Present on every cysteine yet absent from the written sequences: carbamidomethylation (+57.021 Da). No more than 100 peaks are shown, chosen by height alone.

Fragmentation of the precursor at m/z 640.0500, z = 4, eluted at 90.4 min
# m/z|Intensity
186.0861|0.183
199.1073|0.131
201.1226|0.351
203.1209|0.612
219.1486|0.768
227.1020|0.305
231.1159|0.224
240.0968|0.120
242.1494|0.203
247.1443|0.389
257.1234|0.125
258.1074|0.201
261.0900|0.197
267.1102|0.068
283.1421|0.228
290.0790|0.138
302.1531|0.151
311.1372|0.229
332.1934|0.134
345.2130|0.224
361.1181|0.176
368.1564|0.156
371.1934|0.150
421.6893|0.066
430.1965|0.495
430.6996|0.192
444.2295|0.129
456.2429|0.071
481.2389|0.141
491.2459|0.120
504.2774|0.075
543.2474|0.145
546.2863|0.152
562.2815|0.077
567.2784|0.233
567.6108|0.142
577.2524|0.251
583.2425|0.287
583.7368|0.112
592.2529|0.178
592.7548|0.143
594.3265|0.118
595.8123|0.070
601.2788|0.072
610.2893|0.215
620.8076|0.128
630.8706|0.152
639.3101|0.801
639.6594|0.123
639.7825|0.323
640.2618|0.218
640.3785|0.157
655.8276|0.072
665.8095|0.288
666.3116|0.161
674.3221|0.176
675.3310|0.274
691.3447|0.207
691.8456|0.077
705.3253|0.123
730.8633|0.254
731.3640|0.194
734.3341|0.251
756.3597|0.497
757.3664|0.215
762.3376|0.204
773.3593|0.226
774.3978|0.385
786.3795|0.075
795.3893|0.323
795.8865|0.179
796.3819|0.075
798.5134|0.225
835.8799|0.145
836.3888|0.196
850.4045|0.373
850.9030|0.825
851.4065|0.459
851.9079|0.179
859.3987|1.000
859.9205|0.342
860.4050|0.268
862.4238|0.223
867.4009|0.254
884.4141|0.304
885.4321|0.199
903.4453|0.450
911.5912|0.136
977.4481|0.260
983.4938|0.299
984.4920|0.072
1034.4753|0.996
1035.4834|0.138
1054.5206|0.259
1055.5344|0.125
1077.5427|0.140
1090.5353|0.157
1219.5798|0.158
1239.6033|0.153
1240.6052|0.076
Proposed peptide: MVAAATNNLCEAANAAVQGHASQEK selected as M+1
Confidence: doubtful
Other contenders: MVAAATN(deam)NLCEAANAAVQGHASQEK (doubtful); MVAAATNN(deam)LCEAANAAVQGHASQEK (doubtful)
Organism: Homo sapiens
Measured neutral mass: 2556.171 Da (M+1 peak)
Identified fragments under the best match:
  491.2459 y4
  562.2815 y5
  756.3597 y7
  884.4141 y8
  983.4938 y9
  1054.5206 y10
  1239.6033 y12
  655.8276 y13++
  691.3447 y14++
  835.8799 y16++
  231.1159 b2
  302.1531 b3
  444.2295 b5
  773.3593 b8
  867.4009 y8-NH3
  203.1209 a2
  691.8456 y14++ isotope
  757.3664 y7 isotope
  836.3888 y16++ isotope
  984.4920 y9 isotope
  1240.6052 y12 isotope

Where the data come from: Species: Homo sapiens. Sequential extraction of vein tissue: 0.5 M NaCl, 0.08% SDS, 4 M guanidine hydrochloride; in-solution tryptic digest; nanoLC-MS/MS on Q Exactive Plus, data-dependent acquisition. Sample conditions: material: saphenous vein tissue; clinical group: varicose vein; extract: 4 M guanidine hydrochloride extract. Proteins were digested with trypsin. Fragment ions were generated by HCD.